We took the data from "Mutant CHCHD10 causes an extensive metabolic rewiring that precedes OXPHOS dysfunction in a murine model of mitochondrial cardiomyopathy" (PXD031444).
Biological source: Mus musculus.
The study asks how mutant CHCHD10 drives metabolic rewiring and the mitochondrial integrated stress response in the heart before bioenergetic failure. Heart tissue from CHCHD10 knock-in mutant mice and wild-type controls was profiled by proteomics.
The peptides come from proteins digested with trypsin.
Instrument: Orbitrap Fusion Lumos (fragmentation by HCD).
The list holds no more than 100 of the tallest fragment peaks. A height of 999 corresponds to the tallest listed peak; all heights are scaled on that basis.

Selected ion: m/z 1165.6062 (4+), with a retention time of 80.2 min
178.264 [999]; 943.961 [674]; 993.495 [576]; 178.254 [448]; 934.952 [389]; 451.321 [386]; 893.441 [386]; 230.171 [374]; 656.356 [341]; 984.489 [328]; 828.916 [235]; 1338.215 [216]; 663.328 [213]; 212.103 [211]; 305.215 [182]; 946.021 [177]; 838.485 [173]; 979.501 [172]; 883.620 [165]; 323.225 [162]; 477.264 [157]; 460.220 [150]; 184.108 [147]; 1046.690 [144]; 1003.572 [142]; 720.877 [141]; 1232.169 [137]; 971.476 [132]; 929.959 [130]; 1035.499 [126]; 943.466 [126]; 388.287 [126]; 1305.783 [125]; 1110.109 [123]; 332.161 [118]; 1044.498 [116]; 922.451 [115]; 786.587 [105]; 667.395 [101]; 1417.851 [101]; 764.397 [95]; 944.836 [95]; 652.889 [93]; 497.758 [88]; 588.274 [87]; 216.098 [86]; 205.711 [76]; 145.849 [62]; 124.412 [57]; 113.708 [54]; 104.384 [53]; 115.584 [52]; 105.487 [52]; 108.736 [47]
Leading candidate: (tmtpro)-GDADTK(tmtpro)DESEETVPNPFSQLTDQELEEYK(tmtpro)K(tmtpro)
Estimated confidence: confident
Next best: none
Molecular formula: C178[13C]28H324N40[15N]8O72
Mass error: +1.9 ppm
Cleavages seen: 17 of 29
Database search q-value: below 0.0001
Interpreted peaks: y1 = 451.321, y2 = 883.620, y3 = 1046.690, y5++ = 652.889, y6 = 1417.851, y10++ = 946.021, y13++ = 1110.109, y15++ = 1232.169, b2 = 477.264, b4 = 663.328, b7++ = 656.356, b8++ = 720.877, b9++ = 764.397, b10++ = 828.916, b11++ = 893.441, b12++ = 943.961, b13++ = 993.495, b12-H2O++ = 934.952, b13-H2O++ = 984.489, PN-CO internal = 184.108, PN internal = 212.103, SQ internal = 216.098, PFS internal = 332.161, PFSQ internal = 460.220, tag ion = 305.215